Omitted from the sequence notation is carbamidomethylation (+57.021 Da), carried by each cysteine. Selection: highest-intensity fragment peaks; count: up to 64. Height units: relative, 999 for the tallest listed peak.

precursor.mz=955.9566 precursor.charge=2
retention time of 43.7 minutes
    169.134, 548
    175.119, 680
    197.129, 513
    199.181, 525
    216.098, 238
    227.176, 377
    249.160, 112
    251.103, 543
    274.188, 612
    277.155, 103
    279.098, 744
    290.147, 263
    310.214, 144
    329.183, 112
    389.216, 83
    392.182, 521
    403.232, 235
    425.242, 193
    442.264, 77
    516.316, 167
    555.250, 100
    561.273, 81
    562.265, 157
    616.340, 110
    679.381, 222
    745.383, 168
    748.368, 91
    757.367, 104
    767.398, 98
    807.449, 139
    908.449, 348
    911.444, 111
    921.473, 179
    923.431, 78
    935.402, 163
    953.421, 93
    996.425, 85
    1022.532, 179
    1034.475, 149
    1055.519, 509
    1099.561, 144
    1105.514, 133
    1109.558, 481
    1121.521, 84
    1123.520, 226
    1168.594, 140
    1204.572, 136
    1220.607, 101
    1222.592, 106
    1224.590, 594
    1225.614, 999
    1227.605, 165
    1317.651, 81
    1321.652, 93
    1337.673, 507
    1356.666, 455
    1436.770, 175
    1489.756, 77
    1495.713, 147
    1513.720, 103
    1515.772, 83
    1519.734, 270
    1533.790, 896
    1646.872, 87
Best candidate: DYLYMGLFYENLDVR - 99%
Formula: C89H127N19O26S
Theoretical neutral mass: 1909.8920 Da
Bonds covered: 12 of 14
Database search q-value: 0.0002
Neutral mass: 1909.899 Da
Matched peaks:
| m/z | ion |
|---|---|
| 175.12 | y1 |
| 251.10 | a2 |
| 274.19 | y2 |
| 279.10 | b2 |
| 389.22 | y3 |
| 392.18 | b3 |
| 555.25 | b4 |
| 616.34 | y5 |
| 745.38 | y6 |
| 908.45 | y7 |
| 1055.52 | y8 |
| 1168.59 | y9 |
| 1225.61 | y10 |
| 1356.67 | y11 |
| 1519.73 | y12 |

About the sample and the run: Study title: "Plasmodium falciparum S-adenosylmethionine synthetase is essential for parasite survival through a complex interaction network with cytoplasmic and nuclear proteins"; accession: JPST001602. Biotin labelling (50 µM); streptavidin bead enrichment; SP3 tryptic digestion; nanoLC on HSS-T3 C18 with a 40-min gradient; Orbitrap Exploris 480 positive-mode DDA Top10; label-free quantification in MaxQuant; three technical replicates. Recorded for this sample: organism: Plasmodium falciparum; strain: NF54; extract: streptavidin pull-down of biotinylated proteins; method: nanoLC-MS/MS Orbitrap Exploris 480 DDA positive mode. The protease used was trypsin. The method of fragmentation was HCD.